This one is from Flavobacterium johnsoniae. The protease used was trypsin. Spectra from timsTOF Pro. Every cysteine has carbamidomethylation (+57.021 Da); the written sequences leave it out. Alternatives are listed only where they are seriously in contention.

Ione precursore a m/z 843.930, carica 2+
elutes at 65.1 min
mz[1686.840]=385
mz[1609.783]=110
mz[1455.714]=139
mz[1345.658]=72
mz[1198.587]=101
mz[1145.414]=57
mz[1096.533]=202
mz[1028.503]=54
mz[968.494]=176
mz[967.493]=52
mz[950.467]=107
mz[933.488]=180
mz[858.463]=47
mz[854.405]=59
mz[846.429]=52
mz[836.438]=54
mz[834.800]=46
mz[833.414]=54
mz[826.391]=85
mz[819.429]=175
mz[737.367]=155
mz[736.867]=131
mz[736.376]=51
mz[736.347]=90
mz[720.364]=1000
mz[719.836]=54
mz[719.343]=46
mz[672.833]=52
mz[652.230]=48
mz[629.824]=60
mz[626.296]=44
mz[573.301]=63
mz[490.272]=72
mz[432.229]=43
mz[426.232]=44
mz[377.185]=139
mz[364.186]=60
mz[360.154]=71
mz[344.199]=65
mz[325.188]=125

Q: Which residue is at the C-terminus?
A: That is lysine (K).

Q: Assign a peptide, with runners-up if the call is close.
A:
* ITQFTYNVPNFNTK (very high, 99%)

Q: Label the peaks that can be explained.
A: 325.188 = b3-H2O | 344.199 = y3-H2O | 377.185 = int(TQF) | 490.272 = b4 | 573.301 = b5-H2O | 672.833 = y11^2 | 720.364 = y6 | 736.376 = b6-H2O | 736.867 = y12^2 | 737.367 = y12^2 M+1 | 819.429 = y7 | 933.488 = y8 | 950.467 = b8-NH3 | 967.493 = b8 | 1096.533 = y9 | 1455.714 = y12-NH3

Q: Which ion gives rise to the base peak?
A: m/z 720.364: y6, the last 6 residues (PNFNTK), charge 1+.